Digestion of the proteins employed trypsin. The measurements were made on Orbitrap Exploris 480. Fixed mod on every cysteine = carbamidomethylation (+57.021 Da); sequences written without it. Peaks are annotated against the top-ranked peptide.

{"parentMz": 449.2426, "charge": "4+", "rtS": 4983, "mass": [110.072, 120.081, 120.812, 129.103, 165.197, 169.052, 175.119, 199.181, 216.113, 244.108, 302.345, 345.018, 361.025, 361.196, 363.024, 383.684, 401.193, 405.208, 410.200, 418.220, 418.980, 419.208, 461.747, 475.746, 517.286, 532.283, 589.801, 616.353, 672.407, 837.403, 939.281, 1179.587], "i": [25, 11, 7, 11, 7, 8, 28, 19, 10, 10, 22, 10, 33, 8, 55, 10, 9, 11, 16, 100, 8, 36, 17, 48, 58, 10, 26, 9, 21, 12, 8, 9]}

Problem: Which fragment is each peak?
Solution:
175.119  y1 +R
361.196  y2 +W
418.220  y3 +G
517.286  y4 +V
616.353  y5 +V
383.684  b6²⁺
837.403  b7 +A
419.208  b7²⁺
475.746  b8²⁺ +I
532.283  b9²⁺ +I
589.801  b10²⁺ +D
401.193  y3-NH3
410.200  b7-H2O²⁺
216.113  GW-CO internal
244.108  GW internal
110.072  immonium H
120.081  immonium F

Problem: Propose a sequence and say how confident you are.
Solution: HKFHTDAIIDVVGWR [99%]

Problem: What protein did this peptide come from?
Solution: 2-oxoglutarate dehydrogenase, mitochondrial (KGD1, P20967), residues 490 to 504.

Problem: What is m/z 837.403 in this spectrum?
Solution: Identity of m/z 837.403: b7 - the first 7 residues (HKFHTDA), charge 1+.

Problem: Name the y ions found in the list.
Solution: y1, y2, y3, y4 and y5.

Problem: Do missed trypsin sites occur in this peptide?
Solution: Cleavage did not occur after K2; the total is 1.